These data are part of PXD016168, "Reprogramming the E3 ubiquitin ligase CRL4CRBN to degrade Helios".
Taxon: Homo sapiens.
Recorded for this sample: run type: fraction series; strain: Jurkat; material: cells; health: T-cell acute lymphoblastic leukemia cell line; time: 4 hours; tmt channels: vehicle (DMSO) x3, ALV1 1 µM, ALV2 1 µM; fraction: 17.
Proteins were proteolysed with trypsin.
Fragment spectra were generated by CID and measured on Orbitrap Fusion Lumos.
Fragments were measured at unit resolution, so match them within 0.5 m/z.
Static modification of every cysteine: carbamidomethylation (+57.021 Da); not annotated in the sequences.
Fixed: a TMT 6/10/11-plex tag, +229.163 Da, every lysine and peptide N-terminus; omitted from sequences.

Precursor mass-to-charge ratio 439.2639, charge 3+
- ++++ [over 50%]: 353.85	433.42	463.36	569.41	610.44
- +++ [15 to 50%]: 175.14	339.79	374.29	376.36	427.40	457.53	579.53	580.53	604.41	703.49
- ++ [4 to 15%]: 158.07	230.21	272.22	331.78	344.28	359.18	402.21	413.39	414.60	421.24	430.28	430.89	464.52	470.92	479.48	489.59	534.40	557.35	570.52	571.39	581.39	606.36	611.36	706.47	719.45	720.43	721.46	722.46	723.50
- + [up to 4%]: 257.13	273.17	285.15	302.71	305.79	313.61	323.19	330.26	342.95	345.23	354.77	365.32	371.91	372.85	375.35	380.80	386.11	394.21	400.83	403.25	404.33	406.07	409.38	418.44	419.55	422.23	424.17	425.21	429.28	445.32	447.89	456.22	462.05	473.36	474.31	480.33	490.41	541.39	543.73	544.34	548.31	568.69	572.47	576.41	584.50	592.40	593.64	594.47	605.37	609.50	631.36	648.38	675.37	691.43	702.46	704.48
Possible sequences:
1) EPLHFSK [very strong, 99%]
Modifications: only the fixed ones
Formula: C56[13C]8H100N12[15N]2O15
Cleavages seen: 6 of 6
Protein match: Breast cancer type 2 susceptibility protein (BRCA2, P51587)
Protein positions: 3053-3059
Taxon: Homo sapiens
Observed mass: 1314.770 Da
Fragment annotation:
353.85 → b4²⁺
610.44 → y3
569.41 → b3
463.36 → y2
433.42 → precursor-H2O³⁺
427.40 → b5²⁺
376.36 → y1
374.29 → y4²⁺
470.92 → b6²⁺
570.52 → b3 13C
464.52 → y2 13C
706.47 → b4
611.36 → y3 13C
430.89 → y5²⁺
479.48 → y6²⁺
359.18 → b1
541.39 → a3
592.40 → y3-H2O
456.22 → b2